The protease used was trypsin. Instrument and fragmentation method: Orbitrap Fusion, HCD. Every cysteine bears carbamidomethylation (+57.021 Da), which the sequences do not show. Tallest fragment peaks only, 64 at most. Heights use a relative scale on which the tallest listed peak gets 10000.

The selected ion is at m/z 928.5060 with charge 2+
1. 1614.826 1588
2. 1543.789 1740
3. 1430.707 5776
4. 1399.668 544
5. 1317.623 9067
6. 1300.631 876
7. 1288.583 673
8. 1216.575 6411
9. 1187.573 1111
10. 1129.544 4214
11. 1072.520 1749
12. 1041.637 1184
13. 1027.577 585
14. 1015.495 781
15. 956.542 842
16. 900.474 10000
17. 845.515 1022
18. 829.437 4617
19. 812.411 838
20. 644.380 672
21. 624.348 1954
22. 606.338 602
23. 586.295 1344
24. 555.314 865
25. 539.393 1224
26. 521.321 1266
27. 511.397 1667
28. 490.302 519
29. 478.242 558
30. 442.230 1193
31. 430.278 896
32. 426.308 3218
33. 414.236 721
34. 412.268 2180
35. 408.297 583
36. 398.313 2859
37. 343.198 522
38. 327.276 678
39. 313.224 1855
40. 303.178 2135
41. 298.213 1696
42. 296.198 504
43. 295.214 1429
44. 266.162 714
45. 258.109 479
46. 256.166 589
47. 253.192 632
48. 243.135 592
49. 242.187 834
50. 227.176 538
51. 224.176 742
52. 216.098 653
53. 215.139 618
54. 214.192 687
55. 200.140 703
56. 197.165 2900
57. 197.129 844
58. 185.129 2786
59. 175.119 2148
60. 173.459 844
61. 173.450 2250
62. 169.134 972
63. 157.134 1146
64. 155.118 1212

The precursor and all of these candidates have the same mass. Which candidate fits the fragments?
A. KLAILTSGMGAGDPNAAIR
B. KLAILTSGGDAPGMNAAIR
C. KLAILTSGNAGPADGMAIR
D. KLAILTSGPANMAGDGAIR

B: KLAILTSGGDAPGMNAAIR. Compare the matched b and y ions: 13 for A, 18 for B, 12 for C and 12 for D.

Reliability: 99%
Fragment assignments: 900.474 = y9; 1317.623 = y14; 1216.575 = y13; 1430.707 = y15; 829.437 = y8; 1129.544 = y12; 426.308 = b4; 398.313 = a4; 175.119 = y1; 313.224 = b3; 1072.520 = y11; 1543.789 = y16; 298.213 = LAI internal; 511.397 = a5; 1614.826 = y17; 295.214 = b3-H2O; 539.393 = b5; 442.230 = y9-NH3 2+; 430.278 = y4; 197.129 = LT-H2O internal; 956.542 = b10; 812.411 = y8-NH3; 242.187 = b2; 1015.495 = y10; 224.176 = b2-H2O; 214.192 = a2; 215.139 = LT internal; 1027.577 = b11; 408.297 = b4-H2O; 227.176 = IL internal; 296.198 = b3-NH3
Probably mixed in: IAAEGLIFDEATPDHKK (2+), giving 185.129 = b2; 256.166 = b3; 412.268 = y3; 555.314 = b6; 624.348 = y5; 1187.573 = y10